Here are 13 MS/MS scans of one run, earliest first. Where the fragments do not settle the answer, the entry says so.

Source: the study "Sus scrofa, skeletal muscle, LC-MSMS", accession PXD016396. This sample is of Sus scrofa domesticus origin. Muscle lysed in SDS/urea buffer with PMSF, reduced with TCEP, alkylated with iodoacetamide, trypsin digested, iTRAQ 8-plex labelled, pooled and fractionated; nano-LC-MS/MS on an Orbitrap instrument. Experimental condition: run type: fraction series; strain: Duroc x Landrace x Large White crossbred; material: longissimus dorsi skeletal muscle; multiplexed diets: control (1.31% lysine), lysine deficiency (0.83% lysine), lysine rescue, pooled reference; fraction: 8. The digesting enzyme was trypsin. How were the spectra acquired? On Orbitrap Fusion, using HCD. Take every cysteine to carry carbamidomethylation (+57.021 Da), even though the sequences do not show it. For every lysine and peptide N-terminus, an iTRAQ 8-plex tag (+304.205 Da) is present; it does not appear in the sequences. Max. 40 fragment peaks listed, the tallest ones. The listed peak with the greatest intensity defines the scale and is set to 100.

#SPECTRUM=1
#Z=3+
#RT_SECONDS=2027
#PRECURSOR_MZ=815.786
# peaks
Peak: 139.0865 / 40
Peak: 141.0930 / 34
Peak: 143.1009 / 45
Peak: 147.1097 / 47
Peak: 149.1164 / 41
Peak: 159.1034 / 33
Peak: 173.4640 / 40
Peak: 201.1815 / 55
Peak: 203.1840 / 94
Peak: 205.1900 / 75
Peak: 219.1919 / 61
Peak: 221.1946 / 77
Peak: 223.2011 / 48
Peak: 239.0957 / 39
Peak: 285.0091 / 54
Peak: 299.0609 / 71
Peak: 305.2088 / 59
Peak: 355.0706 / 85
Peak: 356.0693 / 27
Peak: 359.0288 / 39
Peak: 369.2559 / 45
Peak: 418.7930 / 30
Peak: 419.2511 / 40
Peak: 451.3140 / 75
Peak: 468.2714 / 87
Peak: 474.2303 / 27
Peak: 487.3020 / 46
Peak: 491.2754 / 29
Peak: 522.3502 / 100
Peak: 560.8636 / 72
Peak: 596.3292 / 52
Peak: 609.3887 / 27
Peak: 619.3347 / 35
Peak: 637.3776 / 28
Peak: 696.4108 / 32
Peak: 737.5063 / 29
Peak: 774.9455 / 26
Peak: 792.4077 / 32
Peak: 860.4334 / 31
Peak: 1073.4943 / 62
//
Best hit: KVLGNPSNEEMN[Deamidated]AK as its M+1 isotope - toss-up; or KVLGNPSN[Deamidated]EEMNAK as its M+1 isotope - long shot
Labelled peaks (top candidate): 451.3140 -> y1, 522.3502 -> y2, 637.3776 -> y3, 737.5063 -> b1, 369.2559 -> b1^2, 418.7930 -> b2^2, 560.8636 -> b5^2, 609.3887 -> b6^2, 305.2088 -> whole tag

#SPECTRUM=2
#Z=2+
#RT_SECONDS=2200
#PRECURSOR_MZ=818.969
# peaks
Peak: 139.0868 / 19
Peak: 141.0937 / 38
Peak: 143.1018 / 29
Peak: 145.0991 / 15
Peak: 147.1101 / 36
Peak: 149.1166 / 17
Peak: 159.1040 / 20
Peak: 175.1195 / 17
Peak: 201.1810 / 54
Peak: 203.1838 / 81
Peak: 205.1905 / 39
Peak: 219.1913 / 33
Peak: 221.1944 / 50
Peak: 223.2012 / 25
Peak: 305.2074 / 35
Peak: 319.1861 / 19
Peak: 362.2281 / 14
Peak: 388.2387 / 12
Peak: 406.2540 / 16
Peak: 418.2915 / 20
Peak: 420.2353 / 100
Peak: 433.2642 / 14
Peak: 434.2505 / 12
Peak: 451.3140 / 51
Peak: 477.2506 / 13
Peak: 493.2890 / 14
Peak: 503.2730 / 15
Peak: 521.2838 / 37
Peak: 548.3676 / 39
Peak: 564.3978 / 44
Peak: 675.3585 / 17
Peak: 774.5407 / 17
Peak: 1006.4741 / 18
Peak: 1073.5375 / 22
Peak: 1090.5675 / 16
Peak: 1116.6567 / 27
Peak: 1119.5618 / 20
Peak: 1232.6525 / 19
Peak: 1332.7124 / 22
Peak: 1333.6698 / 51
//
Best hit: DTPGPVSDLK - near certain
Labelled peaks: 451.3140 -> y1, 564.3978 -> y2, 433.2642 -> y5^2, 1116.6567 -> y8, 420.2353 -> b1, 521.2838 -> b2, 675.3585 -> b4, 1073.5375 -> b8, 503.2730 -> b2-H2O, 493.2890 -> a2

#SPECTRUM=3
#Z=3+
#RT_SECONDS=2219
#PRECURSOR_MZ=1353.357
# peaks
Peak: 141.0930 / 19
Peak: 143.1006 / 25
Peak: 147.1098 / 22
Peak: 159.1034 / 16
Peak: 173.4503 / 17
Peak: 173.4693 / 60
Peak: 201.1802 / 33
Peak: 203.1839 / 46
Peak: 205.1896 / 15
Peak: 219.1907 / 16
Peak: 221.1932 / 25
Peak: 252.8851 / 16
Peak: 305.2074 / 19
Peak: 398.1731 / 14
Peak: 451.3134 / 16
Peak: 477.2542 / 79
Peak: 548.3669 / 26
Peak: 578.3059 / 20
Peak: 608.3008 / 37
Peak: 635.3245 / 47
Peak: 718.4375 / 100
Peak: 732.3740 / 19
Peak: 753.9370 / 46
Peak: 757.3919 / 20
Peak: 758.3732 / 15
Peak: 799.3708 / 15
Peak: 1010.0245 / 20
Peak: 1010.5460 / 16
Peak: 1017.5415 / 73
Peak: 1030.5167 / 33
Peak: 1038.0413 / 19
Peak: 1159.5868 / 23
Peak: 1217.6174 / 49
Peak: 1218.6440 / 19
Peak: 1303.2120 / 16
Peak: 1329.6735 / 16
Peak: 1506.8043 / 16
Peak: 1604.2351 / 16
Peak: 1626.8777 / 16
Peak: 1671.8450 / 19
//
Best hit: GDTGPP[Oxidation]GQQGLQGLP[Oxidation]GTSGPP[Oxidation]GENGKP[Oxidation]GEP[Oxidation]GPK - long shot
Labelled peaks: 451.3134 -> y1, 548.3669 -> y2, 718.4375 -> y4, 1017.5415 -> y7, 753.9370 -> y9^2, 477.2542 -> b2, 578.3059 -> b3, 635.3245 -> b4, 732.3740 -> b5, 1030.5167 -> b8, 305.2074 -> whole tag

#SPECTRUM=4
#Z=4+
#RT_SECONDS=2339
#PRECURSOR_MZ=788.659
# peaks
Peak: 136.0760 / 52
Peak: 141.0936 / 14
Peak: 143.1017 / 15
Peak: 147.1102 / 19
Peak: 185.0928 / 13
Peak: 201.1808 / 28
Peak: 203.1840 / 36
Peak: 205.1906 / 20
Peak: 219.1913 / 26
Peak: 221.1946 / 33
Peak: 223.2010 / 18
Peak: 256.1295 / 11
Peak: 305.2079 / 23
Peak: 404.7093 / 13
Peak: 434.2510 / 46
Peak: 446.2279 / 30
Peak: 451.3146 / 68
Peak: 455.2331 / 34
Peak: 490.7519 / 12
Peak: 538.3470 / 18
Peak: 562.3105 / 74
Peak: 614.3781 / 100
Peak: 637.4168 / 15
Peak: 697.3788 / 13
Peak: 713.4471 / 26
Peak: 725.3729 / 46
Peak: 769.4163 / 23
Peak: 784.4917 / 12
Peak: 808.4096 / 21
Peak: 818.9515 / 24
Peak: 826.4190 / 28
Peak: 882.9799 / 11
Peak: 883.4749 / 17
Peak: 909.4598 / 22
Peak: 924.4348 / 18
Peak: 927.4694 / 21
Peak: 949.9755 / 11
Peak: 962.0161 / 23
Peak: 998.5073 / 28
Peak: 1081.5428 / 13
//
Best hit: EQYTTATEGTQVERPENQAVYK as its M+1 isotope - near certain
Labelled peaks: 451.3146 -> y1, 614.3781 -> y2, 713.4471 -> y3, 784.4917 -> y4, 769.4163 -> y10^2, 818.9515 -> y11^2, 882.9799 -> y12^2, 962.0161 -> y14^2, 434.2510 -> b1, 562.3105 -> b2, 725.3729 -> b3, 826.4190 -> b4, 927.4694 -> b5, 998.5073 -> b6, 949.9755 -> b14^2, 808.4096 -> b4-H2O, 909.4598 -> b5-H2O, 1081.5428 -> b7-H2O, 697.3788 -> a3, 136.0760 -> Imm-Y, 883.4749 -> y12^2+i

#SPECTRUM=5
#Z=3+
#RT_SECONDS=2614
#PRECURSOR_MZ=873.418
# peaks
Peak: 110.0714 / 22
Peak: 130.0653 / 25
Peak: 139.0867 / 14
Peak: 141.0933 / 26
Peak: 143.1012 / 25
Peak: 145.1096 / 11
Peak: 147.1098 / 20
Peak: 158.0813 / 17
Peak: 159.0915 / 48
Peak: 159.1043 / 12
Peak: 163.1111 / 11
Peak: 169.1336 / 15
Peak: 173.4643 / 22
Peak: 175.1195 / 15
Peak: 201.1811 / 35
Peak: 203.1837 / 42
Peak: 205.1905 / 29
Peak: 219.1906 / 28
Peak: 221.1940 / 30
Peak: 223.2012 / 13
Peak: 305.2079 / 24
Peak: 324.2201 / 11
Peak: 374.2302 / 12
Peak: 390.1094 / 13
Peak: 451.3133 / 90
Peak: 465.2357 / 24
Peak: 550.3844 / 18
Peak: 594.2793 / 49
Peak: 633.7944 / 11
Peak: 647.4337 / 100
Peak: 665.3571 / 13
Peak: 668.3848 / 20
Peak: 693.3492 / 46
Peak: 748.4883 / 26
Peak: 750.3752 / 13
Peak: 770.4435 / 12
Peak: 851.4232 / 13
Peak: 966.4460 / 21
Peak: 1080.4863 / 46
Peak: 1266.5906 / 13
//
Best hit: CEVGTN[Deamidated]NWSQCNDTPVK - very likely; or CEVGTNN[Deamidated]WSQCNDTPVK - long shot
The fragments leave the site open.
Labelled peaks (top candidate): 451.3133 -> y1, 550.3844 -> y2, 647.4337 -> y3, 324.2201 -> y3^2, 748.4883 -> y4, 465.2357 -> b1, 594.2793 -> b2, 693.3492 -> b3, 750.3752 -> b4, 851.4232 -> b5, 966.4460 -> b6, 1080.4863 -> b7, 1266.5906 -> b8, 665.3571 -> a3, 159.0915 -> Imm-W, 305.2079 -> whole tag

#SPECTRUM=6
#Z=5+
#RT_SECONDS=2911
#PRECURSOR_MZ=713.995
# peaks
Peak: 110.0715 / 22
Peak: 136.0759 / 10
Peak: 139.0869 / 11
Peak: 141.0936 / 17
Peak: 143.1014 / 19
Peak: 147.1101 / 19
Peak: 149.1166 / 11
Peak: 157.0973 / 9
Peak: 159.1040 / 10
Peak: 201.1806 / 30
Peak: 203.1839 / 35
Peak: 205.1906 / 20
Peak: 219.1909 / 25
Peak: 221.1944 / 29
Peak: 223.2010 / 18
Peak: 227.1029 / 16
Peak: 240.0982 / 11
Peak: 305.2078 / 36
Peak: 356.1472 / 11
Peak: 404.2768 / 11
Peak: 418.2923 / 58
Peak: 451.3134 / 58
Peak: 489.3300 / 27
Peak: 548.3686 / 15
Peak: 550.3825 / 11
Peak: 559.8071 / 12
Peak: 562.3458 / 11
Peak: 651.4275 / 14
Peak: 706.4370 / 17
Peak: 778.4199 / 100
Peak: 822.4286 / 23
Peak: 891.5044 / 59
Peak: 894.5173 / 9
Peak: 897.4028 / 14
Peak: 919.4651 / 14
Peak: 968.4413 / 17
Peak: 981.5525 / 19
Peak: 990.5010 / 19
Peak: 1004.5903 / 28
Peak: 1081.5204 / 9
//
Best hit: IASSDLLVEQEKPEEGLHSDQTVK as its M+1 isotope - near certain
Labelled peaks: 451.3134 -> y1, 550.3825 -> y2, 651.4275 -> y3, 894.5173 -> y5, 981.5525 -> y6, 559.8071 -> y7^2, 822.4286 -> y12^2, 418.2923 -> b1, 489.3300 -> b2, 778.4199 -> b5, 891.5044 -> b6, 1004.5903 -> b7, 548.3686 -> a3, 227.1029 -> int. PE, 562.3458 -> int. EK, 110.0715 -> Imm-H

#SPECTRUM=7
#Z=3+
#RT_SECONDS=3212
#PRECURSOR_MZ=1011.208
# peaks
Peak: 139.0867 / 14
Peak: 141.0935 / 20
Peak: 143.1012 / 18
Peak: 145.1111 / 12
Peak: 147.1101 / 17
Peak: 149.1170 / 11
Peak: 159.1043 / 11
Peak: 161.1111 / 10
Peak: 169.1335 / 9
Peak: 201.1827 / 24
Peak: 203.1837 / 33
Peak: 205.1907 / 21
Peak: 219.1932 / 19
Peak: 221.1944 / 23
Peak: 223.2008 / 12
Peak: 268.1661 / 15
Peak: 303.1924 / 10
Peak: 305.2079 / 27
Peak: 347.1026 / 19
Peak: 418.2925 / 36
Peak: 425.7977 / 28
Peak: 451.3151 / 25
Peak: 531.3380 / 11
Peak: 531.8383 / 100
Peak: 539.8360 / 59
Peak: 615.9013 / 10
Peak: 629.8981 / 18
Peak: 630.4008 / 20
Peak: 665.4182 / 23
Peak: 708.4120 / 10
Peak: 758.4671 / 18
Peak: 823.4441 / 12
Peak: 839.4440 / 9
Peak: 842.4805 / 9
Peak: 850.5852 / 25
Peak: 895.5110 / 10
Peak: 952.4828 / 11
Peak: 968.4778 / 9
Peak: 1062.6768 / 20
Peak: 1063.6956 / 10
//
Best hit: none found

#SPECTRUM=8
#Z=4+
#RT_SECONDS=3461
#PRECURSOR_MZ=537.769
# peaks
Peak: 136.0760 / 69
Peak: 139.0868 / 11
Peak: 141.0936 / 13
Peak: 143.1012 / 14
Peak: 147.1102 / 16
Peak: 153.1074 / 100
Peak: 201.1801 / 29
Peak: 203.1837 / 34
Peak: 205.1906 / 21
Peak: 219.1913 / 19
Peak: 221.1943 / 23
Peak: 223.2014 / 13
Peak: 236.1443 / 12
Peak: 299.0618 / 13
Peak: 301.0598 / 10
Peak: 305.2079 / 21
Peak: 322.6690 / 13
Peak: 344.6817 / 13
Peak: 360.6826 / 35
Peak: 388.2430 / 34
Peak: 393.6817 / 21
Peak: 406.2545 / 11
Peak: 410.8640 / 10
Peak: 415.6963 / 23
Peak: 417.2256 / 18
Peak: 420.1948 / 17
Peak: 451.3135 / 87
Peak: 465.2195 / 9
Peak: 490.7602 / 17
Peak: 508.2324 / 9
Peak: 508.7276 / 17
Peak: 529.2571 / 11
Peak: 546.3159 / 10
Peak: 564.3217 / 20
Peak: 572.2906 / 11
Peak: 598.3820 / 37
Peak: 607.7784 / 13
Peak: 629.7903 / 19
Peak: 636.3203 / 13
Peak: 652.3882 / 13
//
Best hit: TTGLDEGLEYEFK plus a calcium ion in place of two protons (+37.947 Da), site not determined - toss-up
Labelled peaks: 451.3135 -> y1, 598.3820 -> y2, 406.2545 -> b1, 564.3217 -> b3, 546.3159 -> b3-H2O, 136.0760 -> Imm-Y

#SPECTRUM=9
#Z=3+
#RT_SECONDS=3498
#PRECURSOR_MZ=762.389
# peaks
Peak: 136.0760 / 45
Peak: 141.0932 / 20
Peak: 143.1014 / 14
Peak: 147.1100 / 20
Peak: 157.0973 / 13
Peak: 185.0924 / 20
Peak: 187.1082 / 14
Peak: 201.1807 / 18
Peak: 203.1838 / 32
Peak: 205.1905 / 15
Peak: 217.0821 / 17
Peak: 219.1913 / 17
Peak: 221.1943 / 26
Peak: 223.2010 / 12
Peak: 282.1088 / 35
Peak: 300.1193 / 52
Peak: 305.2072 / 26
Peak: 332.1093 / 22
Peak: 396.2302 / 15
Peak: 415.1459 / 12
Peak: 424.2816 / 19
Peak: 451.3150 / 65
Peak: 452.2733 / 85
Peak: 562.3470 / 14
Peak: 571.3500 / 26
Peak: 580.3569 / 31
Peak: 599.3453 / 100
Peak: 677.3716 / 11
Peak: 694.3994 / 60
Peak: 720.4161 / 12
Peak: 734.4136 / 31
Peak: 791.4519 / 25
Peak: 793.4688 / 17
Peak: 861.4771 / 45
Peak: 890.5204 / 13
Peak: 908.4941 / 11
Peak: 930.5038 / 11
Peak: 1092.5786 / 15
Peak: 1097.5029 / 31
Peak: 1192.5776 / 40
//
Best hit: FFYVSEDPSDVNEK as its M+1 isotope - near certain
Labelled peaks: 451.3150 -> y1, 580.3569 -> y2, 694.3994 -> y3, 793.4688 -> y4, 908.4941 -> y5, 1092.5786 -> y7, 599.3453 -> b2, 861.4771 -> b4, 1192.5776 -> b7, 562.3470 -> y2-H2O, 677.3716 -> y3-NH3, 930.5038 -> b5-H2O, 424.2816 -> a1, 571.3500 -> a2, 734.4136 -> a3, 157.0973 -> int. PS-CO, 185.0924 -> int. PS, 187.1082 -> int. VS, 217.0821 -> int. SE, 282.1088 -> int. DPS-H2O, 300.1193 -> int. DPS, 332.1093 -> int. SED, 415.1459 -> int. DPSD, 136.0760 -> Imm-Y

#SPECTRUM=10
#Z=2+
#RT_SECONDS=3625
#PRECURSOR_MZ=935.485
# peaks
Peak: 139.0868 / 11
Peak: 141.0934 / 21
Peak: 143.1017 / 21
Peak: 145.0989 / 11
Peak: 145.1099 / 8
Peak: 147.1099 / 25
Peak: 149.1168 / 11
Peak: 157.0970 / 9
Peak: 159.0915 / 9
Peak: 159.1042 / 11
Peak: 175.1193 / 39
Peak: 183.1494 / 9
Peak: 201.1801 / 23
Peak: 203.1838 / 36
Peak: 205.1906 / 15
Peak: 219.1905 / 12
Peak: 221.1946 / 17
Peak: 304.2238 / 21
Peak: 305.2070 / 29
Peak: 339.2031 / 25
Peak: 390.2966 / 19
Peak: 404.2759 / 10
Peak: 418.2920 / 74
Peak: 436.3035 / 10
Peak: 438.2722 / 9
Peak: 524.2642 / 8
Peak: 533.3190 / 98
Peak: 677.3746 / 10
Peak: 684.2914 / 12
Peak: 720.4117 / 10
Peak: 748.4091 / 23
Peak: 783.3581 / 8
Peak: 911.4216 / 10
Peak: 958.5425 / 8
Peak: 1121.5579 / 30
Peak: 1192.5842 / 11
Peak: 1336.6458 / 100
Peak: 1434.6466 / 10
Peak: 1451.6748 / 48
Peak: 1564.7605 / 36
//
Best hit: LN[Deamidated]GSAPIQVCWYR as its M+1 isotope - very likely
Labelled peaks: 175.1193 -> y1, 524.2642 -> y3, 684.2914 -> y4, 783.3581 -> y5, 911.4216 -> y6, 1121.5579 -> y8, 1192.5842 -> y9, 1336.6458 -> y11, 1451.6748 -> y12, 418.2920 -> b1, 533.3190 -> b2, 677.3746 -> b4, 748.4091 -> b5, 958.5425 -> b7, 1434.6466 -> y12-NH3, 390.2966 -> a1, 339.2031 -> int. PIQ, 438.2722 -> int. PIQV, 159.0915 -> Imm-W

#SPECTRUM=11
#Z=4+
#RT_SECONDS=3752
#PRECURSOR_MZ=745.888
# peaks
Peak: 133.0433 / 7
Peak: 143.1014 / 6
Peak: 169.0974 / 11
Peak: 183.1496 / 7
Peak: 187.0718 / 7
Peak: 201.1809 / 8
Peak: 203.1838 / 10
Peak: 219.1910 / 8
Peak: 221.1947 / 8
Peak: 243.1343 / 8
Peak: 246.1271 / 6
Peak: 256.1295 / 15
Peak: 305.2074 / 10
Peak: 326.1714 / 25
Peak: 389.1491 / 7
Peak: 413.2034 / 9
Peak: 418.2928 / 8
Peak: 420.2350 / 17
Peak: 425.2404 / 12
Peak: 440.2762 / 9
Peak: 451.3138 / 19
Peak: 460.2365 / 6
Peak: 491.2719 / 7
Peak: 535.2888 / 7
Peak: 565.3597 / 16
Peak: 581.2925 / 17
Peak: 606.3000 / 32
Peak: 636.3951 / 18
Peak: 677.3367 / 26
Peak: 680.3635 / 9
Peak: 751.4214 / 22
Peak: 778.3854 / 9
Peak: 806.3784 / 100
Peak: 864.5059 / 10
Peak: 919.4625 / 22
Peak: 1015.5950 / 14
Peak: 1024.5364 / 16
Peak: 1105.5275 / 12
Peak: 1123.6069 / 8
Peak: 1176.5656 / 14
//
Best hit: DADAEIEGAPASPLDVVCLDANK as its M+2 isotope - near certain
Labelled peaks: 451.3138 -> y1, 565.3597 -> y2, 636.3951 -> y3, 751.4214 -> y4, 864.5059 -> y5, 1024.5364 -> y6, 1123.6069 -> y7, 420.2350 -> b1, 491.2719 -> b2, 606.3000 -> b3, 677.3367 -> b4, 806.3784 -> b5, 919.4625 -> b6, 1105.5275 -> b8, 1176.5656 -> b9, 778.3854 -> a5, 169.0974 -> int. AP, 187.0718 -> int. AD, 243.1343 -> int. EI, 256.1295 -> int. PAS, 326.1714 -> int. PLD, 389.1491 -> int. CLD, 413.2034 -> int. SPLD, 425.2404 -> int. PLDV, 581.2925 -> int. PASPLD, 133.0433 -> Imm-C(cam)

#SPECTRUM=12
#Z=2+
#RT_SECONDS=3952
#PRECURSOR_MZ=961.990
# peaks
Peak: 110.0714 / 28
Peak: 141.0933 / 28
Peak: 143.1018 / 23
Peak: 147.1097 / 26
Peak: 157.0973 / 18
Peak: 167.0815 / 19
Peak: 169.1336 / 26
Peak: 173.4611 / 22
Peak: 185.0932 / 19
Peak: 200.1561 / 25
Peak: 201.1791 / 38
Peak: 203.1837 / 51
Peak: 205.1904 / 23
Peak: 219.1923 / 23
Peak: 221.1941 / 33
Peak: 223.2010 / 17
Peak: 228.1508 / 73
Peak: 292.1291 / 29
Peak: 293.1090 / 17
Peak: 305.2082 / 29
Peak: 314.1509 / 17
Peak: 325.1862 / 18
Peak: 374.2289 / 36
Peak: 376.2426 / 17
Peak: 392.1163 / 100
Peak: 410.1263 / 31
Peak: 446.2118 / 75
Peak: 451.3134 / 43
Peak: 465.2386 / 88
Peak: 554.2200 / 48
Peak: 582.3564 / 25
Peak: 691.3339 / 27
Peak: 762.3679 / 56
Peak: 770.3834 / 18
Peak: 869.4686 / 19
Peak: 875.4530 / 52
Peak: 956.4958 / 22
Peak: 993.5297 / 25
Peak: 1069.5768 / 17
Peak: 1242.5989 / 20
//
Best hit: ASYSGVSLFSNPVQY - likely
Labelled peaks: 376.2426 -> b1, 770.3834 -> b5, 869.4686 -> b6, 956.4958 -> b7, 1069.5768 -> b8, 292.1291 -> y2-H2O, 293.1090 -> y2-NH3, 305.2082 -> whole tag

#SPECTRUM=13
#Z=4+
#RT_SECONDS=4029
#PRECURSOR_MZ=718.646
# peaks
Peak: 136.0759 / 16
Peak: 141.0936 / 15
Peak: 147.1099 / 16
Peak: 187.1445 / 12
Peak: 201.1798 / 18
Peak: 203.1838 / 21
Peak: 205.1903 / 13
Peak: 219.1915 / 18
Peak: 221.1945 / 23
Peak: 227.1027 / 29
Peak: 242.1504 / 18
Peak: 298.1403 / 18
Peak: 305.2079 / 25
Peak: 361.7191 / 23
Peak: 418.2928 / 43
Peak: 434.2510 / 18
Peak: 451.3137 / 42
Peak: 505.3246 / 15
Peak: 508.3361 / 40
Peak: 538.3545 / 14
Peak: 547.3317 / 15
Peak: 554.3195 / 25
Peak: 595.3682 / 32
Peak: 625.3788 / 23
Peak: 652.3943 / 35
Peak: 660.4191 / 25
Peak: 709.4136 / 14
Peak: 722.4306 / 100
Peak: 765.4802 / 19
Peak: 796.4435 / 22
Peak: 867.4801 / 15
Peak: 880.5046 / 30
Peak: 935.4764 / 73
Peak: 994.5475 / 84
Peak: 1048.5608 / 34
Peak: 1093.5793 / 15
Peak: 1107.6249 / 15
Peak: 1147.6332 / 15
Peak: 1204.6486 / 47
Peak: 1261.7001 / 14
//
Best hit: ISFIDNIATLQLGSPEASNSGK as its M+1 isotope - very likely
Labelled peaks: 451.3137 -> y1, 508.3361 -> y2, 595.3682 -> y3, 709.4136 -> y4, 796.4435 -> y5, 867.4801 -> y6, 434.2510 -> y6^2, 1093.5793 -> y8, 418.2928 -> b1, 505.3246 -> b2, 652.3943 -> b3, 765.4802 -> b4, 880.5046 -> b5, 994.5475 -> b6, 1107.6249 -> b7, 1261.7001 -> b9-H2O, 227.1027 -> int. PE, 242.1504 -> int. LQ, 298.1403 -> int. PEA